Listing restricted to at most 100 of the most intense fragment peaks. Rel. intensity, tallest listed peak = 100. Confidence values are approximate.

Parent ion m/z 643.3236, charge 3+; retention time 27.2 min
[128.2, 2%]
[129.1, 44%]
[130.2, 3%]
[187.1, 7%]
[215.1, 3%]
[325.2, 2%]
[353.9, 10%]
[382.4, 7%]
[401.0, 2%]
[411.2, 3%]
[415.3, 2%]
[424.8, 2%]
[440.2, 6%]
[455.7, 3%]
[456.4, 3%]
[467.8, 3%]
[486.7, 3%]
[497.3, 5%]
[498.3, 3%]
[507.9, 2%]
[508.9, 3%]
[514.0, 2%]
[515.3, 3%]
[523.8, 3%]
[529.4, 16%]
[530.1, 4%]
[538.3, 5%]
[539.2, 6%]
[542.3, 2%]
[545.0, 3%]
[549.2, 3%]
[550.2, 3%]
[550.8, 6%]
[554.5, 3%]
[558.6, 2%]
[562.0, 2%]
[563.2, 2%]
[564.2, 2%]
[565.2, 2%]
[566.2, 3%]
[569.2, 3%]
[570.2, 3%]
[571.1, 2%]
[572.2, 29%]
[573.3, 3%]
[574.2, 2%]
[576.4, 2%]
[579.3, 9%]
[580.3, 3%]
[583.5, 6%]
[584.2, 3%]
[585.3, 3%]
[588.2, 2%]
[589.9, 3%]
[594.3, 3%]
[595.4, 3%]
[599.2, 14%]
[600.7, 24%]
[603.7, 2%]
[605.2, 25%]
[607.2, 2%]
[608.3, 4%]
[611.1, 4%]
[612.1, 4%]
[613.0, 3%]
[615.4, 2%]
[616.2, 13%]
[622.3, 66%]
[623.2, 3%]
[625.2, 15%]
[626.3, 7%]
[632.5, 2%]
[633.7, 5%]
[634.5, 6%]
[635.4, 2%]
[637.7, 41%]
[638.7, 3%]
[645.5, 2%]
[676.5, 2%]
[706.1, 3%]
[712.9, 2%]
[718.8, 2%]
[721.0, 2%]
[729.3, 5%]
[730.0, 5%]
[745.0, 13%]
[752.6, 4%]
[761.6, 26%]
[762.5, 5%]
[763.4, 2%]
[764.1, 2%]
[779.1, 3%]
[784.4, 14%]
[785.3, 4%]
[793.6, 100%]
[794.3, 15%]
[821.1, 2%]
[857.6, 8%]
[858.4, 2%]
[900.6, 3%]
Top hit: DVKPH[Carbamidomethyl]NVM[Oxidation]IDHEHRK, tentative, 55% or DVKPHNVM[Oxidation]IDHEH[Carbamidomethyl]RK, speculative, 15%
Precursor neutral mass: 1926.949 Da
Assignments, taking the likeliest candidate: 569.2 = y4; 353.9 = y5^2; 793.6 = y12^2; 529.4 = y12^3; 857.6 = y13^2; 572.2 = y13^3; 605.2 = y14^3; 215.1 = b2; 129.1 = y1-H2O; 784.4 = y12-H2O^2; 599.2 = y14-H2O^3; 616.2 = b5-H2O; 187.1 = a2; 745.0 = y11^2 or b12^2; 637.7 = precursor-H2O^3

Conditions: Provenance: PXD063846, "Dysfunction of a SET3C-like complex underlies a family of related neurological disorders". The sample analysed here came from Mus musculus. The sample: material: cells; treatment: bait: wild-type EGFP-ANKRD11. Protein cleavage by trypsin. Fragmentation = HCD. Fragment masses are of low resolution, good to about 0.5 m/z.